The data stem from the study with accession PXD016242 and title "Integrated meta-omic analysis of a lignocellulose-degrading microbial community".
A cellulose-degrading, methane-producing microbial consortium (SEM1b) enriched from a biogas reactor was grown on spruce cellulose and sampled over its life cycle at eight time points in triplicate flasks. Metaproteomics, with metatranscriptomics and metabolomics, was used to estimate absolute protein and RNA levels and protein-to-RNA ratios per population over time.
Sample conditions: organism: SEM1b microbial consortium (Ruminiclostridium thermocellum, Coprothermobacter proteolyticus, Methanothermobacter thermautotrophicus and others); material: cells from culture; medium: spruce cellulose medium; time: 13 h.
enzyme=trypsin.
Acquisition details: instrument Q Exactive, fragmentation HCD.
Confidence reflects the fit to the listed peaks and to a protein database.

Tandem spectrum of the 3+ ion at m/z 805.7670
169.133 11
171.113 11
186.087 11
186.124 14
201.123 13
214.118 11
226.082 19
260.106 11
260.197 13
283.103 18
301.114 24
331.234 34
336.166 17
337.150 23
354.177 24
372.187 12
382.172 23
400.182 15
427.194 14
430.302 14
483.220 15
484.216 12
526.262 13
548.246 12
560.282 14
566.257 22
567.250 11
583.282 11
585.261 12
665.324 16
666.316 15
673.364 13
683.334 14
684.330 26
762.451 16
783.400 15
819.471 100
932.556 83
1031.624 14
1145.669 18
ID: ENGVTTVVTGPGSANVIGGQFVALK
Estimated confidence: high
PTMs: none
Elemental formula: C106H175N29O35
Calculated mass: 2414.2805 Da
Precursor mass error: -0.6 ppm
Backbone bonds with an ion: 10 of 24
Source protein: Amidohydrolase (Cthe_1777, A3DGB9)
Position in protein: 113-137
Residues the ladder does not order: E1-G3, T5-A14, G19-F21, L24-K25
Interpreted peaks:
169.133 11 none
171.113 11 internal-IG
186.087 11 internal-AN
186.124 14 internal-NV-CO
201.123 13 internal-VT
214.118 11 internal-NV
226.082 19 b2-H2O
260.106 11 none
260.197 13 y2
283.103 18 b3-H2O
301.114 24 b3
331.234 34 y3
336.166 17 none
337.150 23 none
354.177 24 none
372.187 12 a4
382.172 23 b4-H2O
400.182 15 b4
427.194 14 internal-PGSAN
430.302 14 y4
483.220 15 b5-H2O
484.216 12 none
526.262 13 internal-PGSANV
548.246 12 none
560.282 14 none
566.257 22 none
567.250 11 none
583.282 11 none
585.261 12 none
665.324 16 none
666.316 15 none
673.364 13 none
683.334 14 b7-H2O
684.330 26 none
762.451 16 y7
783.400 15 none
819.471 100 y8
932.556 83 y9
1031.624 14 y10
1145.669 18 y11